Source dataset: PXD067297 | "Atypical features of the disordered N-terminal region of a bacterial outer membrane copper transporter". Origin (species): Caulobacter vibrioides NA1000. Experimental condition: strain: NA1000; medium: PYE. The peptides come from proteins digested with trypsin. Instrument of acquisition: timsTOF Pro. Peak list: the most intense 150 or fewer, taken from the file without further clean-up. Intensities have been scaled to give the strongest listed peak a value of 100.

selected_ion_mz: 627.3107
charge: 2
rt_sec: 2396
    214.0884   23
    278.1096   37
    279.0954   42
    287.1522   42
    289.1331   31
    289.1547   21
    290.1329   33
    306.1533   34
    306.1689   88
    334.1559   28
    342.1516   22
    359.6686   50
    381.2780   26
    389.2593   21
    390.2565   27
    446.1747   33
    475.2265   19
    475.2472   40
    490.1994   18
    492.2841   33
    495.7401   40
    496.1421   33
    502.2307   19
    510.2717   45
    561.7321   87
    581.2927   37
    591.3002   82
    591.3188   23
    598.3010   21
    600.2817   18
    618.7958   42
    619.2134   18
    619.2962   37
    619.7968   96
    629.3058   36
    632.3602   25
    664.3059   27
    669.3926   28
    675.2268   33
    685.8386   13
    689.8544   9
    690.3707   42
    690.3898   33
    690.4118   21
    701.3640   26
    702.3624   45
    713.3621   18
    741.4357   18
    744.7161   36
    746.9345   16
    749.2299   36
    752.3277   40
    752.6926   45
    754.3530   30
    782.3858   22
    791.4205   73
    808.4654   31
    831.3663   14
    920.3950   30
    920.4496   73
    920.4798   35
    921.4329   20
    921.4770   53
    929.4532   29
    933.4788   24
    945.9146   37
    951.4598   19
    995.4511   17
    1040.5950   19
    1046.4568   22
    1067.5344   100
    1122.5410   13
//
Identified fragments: 591.3188 [y_5], 690.3707 [y_6 +V], 791.4205 [y_7 +T], 920.4798 [y_8 +E], 1067.5344 [y_9 +F], 334.1559 [b_2 +WF], 287.1522 [y_5-H2O²⁺], 618.7958 [p-NH3²⁺], 619.2962 [p-NH3²⁺+i]
Putative peptide: WFETVSDLTR
Conf.: very high
Alternatives: -
PTMs: none | Molecular formula: C57H84N14O18 | Error: -1.6 ppm | Matched intensity: 17% | Cleavages seen: 5 of 9 | Neutral mass: 1252.607 Da | Order not shown by the fragments: S6-R10